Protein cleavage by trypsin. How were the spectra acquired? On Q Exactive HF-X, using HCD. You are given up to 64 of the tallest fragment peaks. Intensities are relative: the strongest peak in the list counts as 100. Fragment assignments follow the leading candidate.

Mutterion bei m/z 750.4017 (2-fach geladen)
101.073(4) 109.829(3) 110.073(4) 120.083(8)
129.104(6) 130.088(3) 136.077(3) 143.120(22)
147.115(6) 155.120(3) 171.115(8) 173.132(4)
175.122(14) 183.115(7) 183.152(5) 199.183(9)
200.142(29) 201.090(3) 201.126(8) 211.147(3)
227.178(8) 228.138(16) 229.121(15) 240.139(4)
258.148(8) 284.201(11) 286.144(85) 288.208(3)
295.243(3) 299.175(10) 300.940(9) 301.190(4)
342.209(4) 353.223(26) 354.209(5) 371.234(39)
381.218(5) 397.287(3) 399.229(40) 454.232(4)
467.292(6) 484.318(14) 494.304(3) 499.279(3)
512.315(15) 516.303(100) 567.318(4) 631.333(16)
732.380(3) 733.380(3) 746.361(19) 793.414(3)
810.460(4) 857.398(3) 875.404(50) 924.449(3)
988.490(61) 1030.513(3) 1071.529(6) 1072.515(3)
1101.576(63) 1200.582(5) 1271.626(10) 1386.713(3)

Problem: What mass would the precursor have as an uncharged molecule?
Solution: 1498.789 Da = 2 × (m/z − 1.00728).

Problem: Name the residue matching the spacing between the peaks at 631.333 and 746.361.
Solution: The step is 115.028; aspartate (D) has residue mass 115.027 and matches it.

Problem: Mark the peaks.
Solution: y1 at 175.12, y2 at 288.21, y4 at 516.30, y5 at 631.33, y6 at 746.36, y7 at 875.40, y8 at 988.49, y9 at 1101.58, y12 at 1386.71, b2 at 229.12, b3 at 286.14, b4 at 399.23, b5 at 512.32, y4-NH3 at 499.28, y7-H2O at 857.40, b4-H2O at 381.22, b5-H2O at 494.30, a2 at 201.13, a3 at 258.15, a4 at 371.23, a5 at 484.32, GI-CO internal at 143.12, GI internal at 171.12, IL-CO internal at 199.18, IL internal at 227.18, GIL internal at 284.20, GILL internal at 397.29

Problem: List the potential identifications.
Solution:
1) LDGILLEDDPMLR - 99%